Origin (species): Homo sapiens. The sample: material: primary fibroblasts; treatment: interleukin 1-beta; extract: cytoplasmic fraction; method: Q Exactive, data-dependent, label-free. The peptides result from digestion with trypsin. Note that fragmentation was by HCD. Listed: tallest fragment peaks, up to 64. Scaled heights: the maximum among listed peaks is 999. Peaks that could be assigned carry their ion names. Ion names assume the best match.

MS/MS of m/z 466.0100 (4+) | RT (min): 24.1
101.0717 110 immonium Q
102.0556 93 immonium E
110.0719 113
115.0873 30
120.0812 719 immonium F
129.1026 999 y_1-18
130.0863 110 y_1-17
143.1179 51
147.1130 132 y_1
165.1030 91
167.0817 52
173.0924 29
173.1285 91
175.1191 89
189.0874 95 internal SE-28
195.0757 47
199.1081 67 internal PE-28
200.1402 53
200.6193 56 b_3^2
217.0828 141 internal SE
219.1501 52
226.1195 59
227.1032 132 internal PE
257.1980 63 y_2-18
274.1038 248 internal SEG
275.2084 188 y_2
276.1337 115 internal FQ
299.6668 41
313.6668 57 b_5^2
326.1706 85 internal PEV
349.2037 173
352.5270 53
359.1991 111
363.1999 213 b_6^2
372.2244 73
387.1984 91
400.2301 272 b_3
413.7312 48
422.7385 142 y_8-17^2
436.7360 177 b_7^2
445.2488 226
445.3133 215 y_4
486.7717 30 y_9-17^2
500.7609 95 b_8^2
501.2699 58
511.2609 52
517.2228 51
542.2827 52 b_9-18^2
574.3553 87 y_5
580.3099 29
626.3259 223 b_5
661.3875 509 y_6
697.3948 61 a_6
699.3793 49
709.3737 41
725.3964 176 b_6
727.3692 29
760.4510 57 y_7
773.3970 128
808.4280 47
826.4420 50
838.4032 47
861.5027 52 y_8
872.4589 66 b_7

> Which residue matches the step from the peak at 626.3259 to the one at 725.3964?
The interval measures 99.0705 and matches valine (V), residue mass 99.0684.

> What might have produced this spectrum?
RKDPEVFQTVSEGLKK
Est. probability: 99%
Competing matches: n/a

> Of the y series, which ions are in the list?
y1, y2, y4, y5, y6, y7 and y8.

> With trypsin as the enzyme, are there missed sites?
3 left uncut: after R1, K2 and K15.